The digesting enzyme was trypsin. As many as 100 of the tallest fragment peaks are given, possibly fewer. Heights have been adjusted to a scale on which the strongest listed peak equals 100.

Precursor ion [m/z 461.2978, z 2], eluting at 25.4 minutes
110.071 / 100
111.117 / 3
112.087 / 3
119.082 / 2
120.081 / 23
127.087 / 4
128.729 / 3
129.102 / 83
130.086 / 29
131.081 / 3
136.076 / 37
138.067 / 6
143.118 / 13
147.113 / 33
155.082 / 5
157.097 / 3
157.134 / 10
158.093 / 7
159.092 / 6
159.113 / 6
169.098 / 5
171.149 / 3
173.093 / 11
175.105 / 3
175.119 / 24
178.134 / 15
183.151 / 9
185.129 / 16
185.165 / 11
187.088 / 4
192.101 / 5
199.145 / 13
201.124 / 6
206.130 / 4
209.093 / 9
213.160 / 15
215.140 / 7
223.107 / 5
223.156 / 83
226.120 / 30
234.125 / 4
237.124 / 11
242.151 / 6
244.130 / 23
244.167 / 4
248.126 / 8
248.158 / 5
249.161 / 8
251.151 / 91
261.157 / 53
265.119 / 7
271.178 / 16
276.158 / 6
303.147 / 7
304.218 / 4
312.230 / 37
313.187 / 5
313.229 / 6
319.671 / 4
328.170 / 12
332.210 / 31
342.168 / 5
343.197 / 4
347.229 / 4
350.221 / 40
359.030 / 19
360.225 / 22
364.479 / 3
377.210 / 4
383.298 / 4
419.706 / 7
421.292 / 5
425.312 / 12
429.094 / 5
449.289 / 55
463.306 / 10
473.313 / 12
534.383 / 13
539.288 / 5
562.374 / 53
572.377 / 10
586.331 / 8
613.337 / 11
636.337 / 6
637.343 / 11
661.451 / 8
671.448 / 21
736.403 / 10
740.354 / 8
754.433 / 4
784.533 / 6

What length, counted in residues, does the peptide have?
Number of residues: 8.

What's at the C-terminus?
K = lysine.

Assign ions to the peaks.
110.071 -> immonium H; 129.102 -> y1-18; 130.086 -> y1-17; 147.113 -> y1; 171.149 -> VV-28 internal; 185.165 -> LV-28 internal; 199.145 -> VV internal; 213.160 -> LV internal; 223.156 -> a2; 244.130 -> y2-17; 251.151 -> b2; 261.157 -> y2; 312.230 -> LVV internal; 332.210 -> b3-18; 343.197 -> y3-17; 350.221 -> b3; 360.225 -> y3; 421.292 -> a4; 425.312 -> LVVL internal; 449.289 -> b4; 473.313 -> y4; 534.383 -> a5; 562.374 -> b5; 572.377 -> y5; 671.448 -> y6; 784.533 -> y7

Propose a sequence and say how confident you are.
HLVVLVNK
How sure: 99%

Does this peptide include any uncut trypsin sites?
Zero.

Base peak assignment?
At m/z 110.071: immonium H, corresponding to the immonium ion of histidine.

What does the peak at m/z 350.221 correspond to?
Ion: b3. m/z: 350.221. Corresponds to the first 3 residues (HLV), charge 1+.